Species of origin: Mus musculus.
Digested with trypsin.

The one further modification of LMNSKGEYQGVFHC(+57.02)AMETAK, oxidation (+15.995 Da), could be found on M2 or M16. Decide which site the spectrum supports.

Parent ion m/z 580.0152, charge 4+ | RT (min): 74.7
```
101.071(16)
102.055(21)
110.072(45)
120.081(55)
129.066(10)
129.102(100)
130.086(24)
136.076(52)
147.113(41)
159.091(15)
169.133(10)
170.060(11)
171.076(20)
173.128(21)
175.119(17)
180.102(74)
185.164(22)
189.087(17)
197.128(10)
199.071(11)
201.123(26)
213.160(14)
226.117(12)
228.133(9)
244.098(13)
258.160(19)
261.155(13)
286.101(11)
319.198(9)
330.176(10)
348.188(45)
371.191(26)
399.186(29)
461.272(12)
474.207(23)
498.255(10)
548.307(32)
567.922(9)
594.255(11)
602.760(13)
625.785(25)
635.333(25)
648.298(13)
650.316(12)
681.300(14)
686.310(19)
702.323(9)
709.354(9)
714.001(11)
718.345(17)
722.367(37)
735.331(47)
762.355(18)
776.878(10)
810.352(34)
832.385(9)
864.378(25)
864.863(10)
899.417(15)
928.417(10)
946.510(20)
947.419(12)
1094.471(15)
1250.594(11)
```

The modification sits at M2, so the peptide is LM(+15.99)NSKGEYQGVFHC(+57.02)AMETAK. ion(s): y11++ at 625.785, y7 at 810.352 and y15++ at 864.378 | fits: M2 | does not fit: M16.

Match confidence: 0.99
Fragment matches:
  101.071 Imm-Q
  102.055 Imm-E
  110.072 Imm-H
  120.081 Imm-F
  129.102 y1-H2O
  130.086 y1-NH3
  136.076 Imm-Y
  147.113 y1
  197.128 b2-CH4SO
  201.123 y2-NH3
  319.198 y3
  330.176 NSK internal
  474.207 y8++
  625.785 y11++
  648.298 y17+++
  650.316 y6
  681.300 y12-NH3++
  686.310 y18+++
  735.331 y19+++
  810.352 y7
  864.378 y15++
  928.417 y16++
  947.419 y8
  1094.471 y9